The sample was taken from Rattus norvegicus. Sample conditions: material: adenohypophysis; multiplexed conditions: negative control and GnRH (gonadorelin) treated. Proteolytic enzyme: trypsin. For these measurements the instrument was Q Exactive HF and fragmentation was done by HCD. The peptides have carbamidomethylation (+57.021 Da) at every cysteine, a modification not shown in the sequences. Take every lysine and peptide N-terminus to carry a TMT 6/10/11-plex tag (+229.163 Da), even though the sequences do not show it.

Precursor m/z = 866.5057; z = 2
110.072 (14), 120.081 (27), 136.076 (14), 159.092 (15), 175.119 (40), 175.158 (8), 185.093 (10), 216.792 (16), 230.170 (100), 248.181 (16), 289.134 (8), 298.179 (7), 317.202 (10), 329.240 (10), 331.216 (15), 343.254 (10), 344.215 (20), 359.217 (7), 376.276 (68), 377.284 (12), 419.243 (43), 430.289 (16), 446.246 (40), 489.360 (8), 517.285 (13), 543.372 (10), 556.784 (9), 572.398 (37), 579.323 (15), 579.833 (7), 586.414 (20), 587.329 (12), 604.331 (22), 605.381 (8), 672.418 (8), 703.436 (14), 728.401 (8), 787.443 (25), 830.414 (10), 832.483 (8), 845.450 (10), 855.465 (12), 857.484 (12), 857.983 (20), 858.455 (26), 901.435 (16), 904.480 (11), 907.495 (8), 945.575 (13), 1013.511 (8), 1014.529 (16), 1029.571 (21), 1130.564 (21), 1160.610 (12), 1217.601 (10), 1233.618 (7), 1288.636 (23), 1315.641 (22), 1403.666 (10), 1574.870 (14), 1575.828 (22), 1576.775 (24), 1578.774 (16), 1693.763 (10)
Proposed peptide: SLIEDLEMPVK
Match confidence: very strong, 99%
Elemental formula: C72[13C]8H136N14[15N]2O23S
Calculated monoisotopic mass: 1730.9894 Da
Bonds covered: 9 of 10
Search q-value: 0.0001
Measured neutral mass: 1730.997 Da
Residues whose order the peaks leave open: P9-V10
Marked peaks:
whole tag 230.17
b1 317.20
y1 376.28
b2 430.29
b3 543.37
y3 572.40
b4 672.42
y4 703.44
b5 787.44
y5 832.48
precursor-NH3++ 857.98
y6 945.58
b7 1029.57
b8 1160.61
Likely co-fragmented peptide: TDASPEALWDIMR, 2+, precursor 867.44. Ions: y1 175.12, y3 419.24, b2 446.25, b3 517.29, b6 830.41, b8 1014.53, y9 1130.56, y10 1217.60, y11 1288.64, b10 1315.64, y12 1403.67